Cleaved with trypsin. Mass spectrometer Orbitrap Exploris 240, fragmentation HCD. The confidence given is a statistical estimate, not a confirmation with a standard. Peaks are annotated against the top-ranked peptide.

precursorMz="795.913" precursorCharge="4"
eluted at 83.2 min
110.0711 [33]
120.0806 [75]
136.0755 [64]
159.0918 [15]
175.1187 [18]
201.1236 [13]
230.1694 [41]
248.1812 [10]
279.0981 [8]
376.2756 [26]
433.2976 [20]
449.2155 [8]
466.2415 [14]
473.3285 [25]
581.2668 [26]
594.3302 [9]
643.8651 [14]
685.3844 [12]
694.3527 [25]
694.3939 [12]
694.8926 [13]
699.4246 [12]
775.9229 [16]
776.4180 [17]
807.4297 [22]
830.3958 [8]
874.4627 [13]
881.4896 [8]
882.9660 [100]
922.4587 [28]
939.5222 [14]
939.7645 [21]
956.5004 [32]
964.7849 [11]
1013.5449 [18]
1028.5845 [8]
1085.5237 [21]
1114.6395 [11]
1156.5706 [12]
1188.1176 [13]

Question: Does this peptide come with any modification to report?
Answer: Yes, as follows: a TMT 6/10/11-plex tag on K8.

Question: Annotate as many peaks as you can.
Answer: 120.0806 imm(F) | 136.0755 imm(Y) | 159.0918 imm(W) | 175.1187 y1 | 201.1236 VT internal | 230.1694 intact tag | 279.0981 YD internal | 449.2155 y3-NH3 | 466.2415 y3 | 581.2668 y4 | 594.3302 b8²⁺ | 643.8651 b9²⁺ | 685.3844 b10-H2O²⁺ | 694.3527 y5 | 694.3939 b10²⁺ | 694.8926 b10²⁺ 13C | 775.9229 b11²⁺ | 776.4180 b11²⁺ 13C | 807.4297 y6 | 830.3958 b7 | 874.4627 b13-NH3²⁺ | 882.9660 b13²⁺ | 922.4587 y7 | 956.5004 b14²⁺ | 1085.5237 y8 | 1156.5706 y9

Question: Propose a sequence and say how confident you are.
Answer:
  RPWFAGDK[+229.1629]VTYVDFLAYDILDQYR (confidence 99%)

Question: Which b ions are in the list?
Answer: b7, b8, b9, b10, b11, b13 and b14.

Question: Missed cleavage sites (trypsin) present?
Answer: It contains 1, located after K8.

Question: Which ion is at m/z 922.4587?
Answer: Peak at m/z 922.4587, assigned y7: the last 7 residues (DILDQYR), charge 1+.